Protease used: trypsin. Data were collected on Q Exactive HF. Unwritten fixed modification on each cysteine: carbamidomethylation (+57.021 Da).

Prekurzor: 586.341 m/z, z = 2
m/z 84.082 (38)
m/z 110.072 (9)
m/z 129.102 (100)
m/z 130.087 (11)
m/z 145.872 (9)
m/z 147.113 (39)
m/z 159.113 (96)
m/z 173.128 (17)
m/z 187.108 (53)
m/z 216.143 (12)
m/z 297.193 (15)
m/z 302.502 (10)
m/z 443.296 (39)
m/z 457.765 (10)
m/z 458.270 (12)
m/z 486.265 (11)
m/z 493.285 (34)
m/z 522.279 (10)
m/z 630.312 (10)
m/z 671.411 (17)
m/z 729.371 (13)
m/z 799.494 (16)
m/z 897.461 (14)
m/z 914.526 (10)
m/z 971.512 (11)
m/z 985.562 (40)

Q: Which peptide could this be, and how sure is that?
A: SVADKEVPAKK
Reliability: 99%
Alternatives: none

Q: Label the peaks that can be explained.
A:
y1: 147.113
y4: 443.296
y6: 671.411
y7: 799.494
y8: 914.526
y8++: 457.765
y9: 985.562
y9++: 493.285
b2: 187.108
b6: 630.312
b7: 729.371
b9: 897.461
y1-H2O: 129.102
y1-NH3: 130.087
a2: 159.113
internal-PAK: 297.193
immonium K-NH3: 84.082

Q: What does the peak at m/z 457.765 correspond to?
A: m/z 457.765 is assigned as y8++, that is, the last 8 residues (DKEVPAKK), charge 2+.

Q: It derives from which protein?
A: H15 domain-containing protein (A0A7M7Q2R6), residues 292 to 302.

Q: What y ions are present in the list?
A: y1, y4, y6, y7, y8 and y9.

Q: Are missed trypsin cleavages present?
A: Missed sites: 2, after K5 and K10.